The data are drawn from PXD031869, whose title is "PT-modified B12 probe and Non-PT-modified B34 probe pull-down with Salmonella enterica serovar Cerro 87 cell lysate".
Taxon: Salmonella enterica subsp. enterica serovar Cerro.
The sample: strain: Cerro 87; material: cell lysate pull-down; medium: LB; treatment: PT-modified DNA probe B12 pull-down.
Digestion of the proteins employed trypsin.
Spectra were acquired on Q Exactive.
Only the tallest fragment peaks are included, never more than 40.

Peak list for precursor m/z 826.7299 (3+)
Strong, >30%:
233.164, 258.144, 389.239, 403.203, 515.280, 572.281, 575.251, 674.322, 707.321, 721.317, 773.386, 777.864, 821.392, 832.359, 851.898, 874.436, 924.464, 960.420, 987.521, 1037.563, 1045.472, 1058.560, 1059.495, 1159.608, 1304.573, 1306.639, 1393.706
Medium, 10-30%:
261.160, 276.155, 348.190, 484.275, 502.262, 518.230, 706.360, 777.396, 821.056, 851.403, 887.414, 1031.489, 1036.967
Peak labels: b12^2 at 721.32, y8 at 924.46, b11 at 1304.57, b8 at 960.42, precursor-NH3^3 iso1 at 821.39, b5 at 572.28, b18^2 at 1045.47, b9 at 1059.50, b13^2 at 777.86, b7 at 832.36, y3 at 389.24, b14^2 iso1 at 851.90, y2-H2O at 258.14, y7 at 777.40, precursor-NH3^3 at 821.06, b14^2 at 851.40, y6 at 706.36, b18-NH3^2 at 1036.97, y2 at 276.16, a9 at 1031.49
Best hit: SNRVDMEQVMNHLFATTDLEK (prob. 99%)
Formula: C104H168N30O36S2
Precursor mass error: -0.0 ppm
Bonds covered: 11 of 20
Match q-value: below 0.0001
Observed mass: 2477.168 Da
Order not shown by the fragments: S1-D5, M6-E7, M10-N11, T16-D18, E20-K21
Likely also present: IFSFTALTVVGDGNGR [z=2] - b2 at 261.16, b3 at 348.19, y4 at 403.20, y5 at 518.23, y6 at 575.25, y7 at 674.32, y8 at 773.39, y9 at 874.44, y10 at 987.52, y11 at 1058.56, y12 at 1159.61, y14 at 1393.71